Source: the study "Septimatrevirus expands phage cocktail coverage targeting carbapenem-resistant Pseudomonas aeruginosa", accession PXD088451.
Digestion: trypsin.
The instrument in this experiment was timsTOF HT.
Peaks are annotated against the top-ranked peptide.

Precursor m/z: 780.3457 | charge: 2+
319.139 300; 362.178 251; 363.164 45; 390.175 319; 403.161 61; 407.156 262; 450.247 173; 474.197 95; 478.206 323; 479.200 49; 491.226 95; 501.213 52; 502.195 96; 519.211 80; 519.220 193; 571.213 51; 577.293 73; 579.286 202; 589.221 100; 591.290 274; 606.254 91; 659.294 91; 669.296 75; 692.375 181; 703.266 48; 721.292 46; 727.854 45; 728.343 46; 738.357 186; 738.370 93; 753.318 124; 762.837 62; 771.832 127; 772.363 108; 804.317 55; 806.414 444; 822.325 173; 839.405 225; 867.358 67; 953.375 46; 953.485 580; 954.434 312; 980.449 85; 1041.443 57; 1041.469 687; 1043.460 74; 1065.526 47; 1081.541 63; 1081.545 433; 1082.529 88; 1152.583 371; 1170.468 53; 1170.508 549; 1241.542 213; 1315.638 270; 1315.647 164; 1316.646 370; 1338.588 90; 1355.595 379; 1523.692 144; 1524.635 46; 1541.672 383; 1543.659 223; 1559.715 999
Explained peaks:
* 478.206 = y4
* 591.290 = y5 +L
* 738.357 = y6 +F
* 839.405 = y7 +T
* 954.434 = y8 +D
* 1041.469 = y9 +S
* 1170.508 = y10 +E
* 1241.542 = y11 +A
* 1355.595 = y12 +N
* 319.139 = b3 +GFN
* 390.175 = b4 +A
* 519.220 = b5 +E
* 606.254 = b6 +S
* 822.325 = b8 +DT
* 669.296 = y12-H2O²⁺
* 501.213 = b5-H2O
* 502.195 = b5-NH3
* 589.221 = b6-NH3
* 703.266 = b7-H2O
* 804.317 = b8-H2O
* 491.226 = a5
* 771.832 = prec-NH3²⁺
Interpretation: GFNAESDTFLDGMR (secure)
Formula: C66H98N18O24S | Monoisotopic mass: 1558.6722 Da | Mass error: +3.0 ppm | Matched intensity: 40%